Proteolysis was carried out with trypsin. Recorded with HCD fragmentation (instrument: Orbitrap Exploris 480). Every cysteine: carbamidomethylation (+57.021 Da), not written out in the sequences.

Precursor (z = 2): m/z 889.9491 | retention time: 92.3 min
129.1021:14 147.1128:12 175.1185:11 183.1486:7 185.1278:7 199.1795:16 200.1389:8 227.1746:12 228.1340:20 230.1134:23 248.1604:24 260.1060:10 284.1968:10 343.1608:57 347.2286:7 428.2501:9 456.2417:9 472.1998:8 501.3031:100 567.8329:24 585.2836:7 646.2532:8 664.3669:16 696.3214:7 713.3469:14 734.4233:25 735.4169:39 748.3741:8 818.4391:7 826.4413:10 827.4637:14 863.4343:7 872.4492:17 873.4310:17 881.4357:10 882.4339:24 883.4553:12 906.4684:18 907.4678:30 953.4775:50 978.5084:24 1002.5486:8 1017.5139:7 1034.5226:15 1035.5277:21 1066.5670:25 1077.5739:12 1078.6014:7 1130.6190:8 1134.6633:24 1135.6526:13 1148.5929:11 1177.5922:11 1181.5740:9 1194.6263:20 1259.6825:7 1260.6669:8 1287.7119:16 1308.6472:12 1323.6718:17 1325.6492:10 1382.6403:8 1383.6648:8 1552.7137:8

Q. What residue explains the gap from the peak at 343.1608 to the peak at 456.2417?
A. Measured gap 113.0809 versus residue mass 113.0841: a match to leucine or isoleucine (L/I).

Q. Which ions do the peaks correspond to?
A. y1 +K at 147.11; y2 +T at 248.16; y3 +V at 347.23; y5 +PG at 501.30; y6 +Y at 664.37; y8 +M[Oxidation]A at 882.43; y9 +A at 953.48; y10 +L at 1066.57; y11 +Q at 1194.63; y12 +E at 1323.67; b2 +LN at 228.13; b3 +D at 343.16; b4 +L at 456.24; b5 +E at 585.28; b6 +Q at 713.35; y1-H2O at 129.10; y8-CH4SO at 818.44; y11-CH4SO at 1130.62; y11-NH3 at 1177.59; b6-NH3 at 696.32; a2 at 200.14; a4 at 428.25; precursor-NH3 2+ at 881.44; int(LA) at 185.13

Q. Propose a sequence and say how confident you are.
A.
1) LNDLEQLAM[Oxidation]AYPGVTK | 99%

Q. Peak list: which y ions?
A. y1, y2, y3, y5, y6, y8, y9, y10, y11 and y12.

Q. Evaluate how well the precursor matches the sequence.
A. Calculation gives m/z 889.9533, hence an error of -4.7 ppm.